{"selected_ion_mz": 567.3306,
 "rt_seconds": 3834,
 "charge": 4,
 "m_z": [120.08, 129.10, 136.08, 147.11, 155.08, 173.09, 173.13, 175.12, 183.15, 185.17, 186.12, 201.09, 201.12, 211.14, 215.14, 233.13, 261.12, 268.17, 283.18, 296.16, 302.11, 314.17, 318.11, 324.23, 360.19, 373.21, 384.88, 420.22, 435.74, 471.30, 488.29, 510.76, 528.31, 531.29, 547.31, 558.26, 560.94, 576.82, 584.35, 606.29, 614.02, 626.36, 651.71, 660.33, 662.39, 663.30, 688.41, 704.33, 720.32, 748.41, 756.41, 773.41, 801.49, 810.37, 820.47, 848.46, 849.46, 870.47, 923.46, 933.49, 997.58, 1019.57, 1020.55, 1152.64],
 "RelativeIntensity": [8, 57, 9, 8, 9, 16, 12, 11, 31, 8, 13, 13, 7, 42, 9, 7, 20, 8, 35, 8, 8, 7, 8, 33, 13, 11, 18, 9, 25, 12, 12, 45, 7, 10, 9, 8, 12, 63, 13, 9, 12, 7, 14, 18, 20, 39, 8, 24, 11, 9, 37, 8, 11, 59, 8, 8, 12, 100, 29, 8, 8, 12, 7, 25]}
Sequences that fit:
#1 EAILSIKPYVPGKPIEEVQR: probable
Mods: none
Calculated mass: 2265.2733 Da
Matched intensity: 42%
Measured neutral mass: 2265.293 Da
Assigned peaks: Imm-Y 136.08, a2 173.09, y1 175.12, b2 201.09, internal-PGK 283.18, b3-H2O 296.16, b3 314.17, internal-PYV 360.19, y10 3+ 384.88, y7 2+ 435.74, internal-KPYV 488.29, y4 531.29, y14 3+ 547.31, y10 2+ 576.82, y16 3+ 614.02, y11 2+ 626.36, y17 3+ 651.71, y5 660.33, y13 2+ 756.41, y6 773.41, y14 2+ 820.47, y7 870.47, b9-H2O 997.58, y10 1152.64

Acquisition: Organism: Moorella thermoacetica ATCC 39073. Sample details: strain: ATCC 39073. Proteolysis was carried out with trypsin. Which instrument and fragmentation? Orbitrap Fusion Lumos and HCD.